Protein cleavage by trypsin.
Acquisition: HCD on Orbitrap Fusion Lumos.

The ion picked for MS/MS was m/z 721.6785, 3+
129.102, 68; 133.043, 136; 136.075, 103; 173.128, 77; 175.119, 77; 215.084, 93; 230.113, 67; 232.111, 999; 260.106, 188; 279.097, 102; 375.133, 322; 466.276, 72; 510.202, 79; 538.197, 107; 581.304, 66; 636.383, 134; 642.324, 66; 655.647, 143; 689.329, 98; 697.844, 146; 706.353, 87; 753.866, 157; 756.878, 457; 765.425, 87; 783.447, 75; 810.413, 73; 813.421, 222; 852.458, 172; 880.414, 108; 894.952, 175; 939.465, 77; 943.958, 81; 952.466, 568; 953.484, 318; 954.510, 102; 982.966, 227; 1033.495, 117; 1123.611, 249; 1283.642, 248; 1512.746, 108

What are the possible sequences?
C(cam)VDYITQC(cam)GLTSEGIYRK, 99%

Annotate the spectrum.
232.111 is a(2), 952.466 is y(16)++, 756.878 is y(13)++, 375.133 is b(3), 1123.611 is y(10), 1283.642 is y(11), 813.421 is y(14)++, 260.106 is b(2), 894.952 is y(15)++, 852.458 is y(7), 697.844 is y(12)-NH3++, 133.043 is a(1), 636.383 is y(5), 1512.746 is y(13), 538.197 is b(4), 136.075 is imm. Y, 279.097 is internal-DY, 706.353 is y(12)++, 765.425 is y(6), 943.958 is y(16)-NH3++, 510.202 is a(4), 466.276 is y(3), 129.102 is y(1)-H2O, 230.113 is internal-TQ, 642.324 is y(11)++